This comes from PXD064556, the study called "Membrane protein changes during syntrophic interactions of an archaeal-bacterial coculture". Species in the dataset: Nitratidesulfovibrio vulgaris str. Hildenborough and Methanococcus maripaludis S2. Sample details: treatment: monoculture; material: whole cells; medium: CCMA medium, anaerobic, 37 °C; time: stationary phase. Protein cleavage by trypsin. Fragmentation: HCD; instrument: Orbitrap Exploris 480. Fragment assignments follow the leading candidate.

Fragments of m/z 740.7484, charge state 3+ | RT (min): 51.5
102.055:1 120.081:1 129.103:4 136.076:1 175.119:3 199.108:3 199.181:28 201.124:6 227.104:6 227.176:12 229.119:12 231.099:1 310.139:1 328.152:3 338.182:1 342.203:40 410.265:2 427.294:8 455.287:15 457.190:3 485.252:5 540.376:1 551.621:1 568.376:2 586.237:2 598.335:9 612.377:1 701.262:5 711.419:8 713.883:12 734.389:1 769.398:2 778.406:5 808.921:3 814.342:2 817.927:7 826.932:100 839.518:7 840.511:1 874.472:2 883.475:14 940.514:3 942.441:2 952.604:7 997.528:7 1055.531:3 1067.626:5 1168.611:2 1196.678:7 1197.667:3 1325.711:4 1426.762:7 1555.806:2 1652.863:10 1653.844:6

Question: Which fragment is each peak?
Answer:
ion	m/z
imm(E)	102.055
imm(F)	120.081
imm(Y)	136.076
y1	175.119
int PE-CO	199.108
a2	199.181
int ID-CO	201.124
int PE	227.104
b2	227.176
int ID	229.119
int ET	231.099
int PET-H2O	310.139
int PET	328.152
y2	338.182
b3	342.203
a4	427.294
b4	455.287
y3	485.252
a5	540.376
b5	568.376
int PETEE	586.237
y4	598.335
int PETEED	701.262
y5	711.419
y11 2+	713.883
y12-H2O 2+	769.398
y12 2+	778.406
y13-H2O 2+	817.927
y13 2+	826.932
y6	839.518
y14-H2O 2+	874.472
y14 2+	883.475
y7	952.604
y16 2+	997.528
y8	1067.626
y9	1196.678
y10	1325.711
y11	1426.762
y12	1555.806
y13	1652.863

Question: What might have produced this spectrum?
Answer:
#1 IIDLLPETEEDLKIIFYR | 0.99

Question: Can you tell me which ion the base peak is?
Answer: m/z 826.932 is labelled y13 2+, which refers to the last 13 residues (PETEEDLKIIFYR), charge 2+.

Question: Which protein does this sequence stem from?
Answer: DNA-directed RNA polymerase subunit Rpo4 (rpoF, Q6M126, Methanococcus maripaludis), residues 72 to 89.

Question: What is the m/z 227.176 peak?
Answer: At m/z 227.176: b2, corresponding to the first 2 residues (II), charge 1+.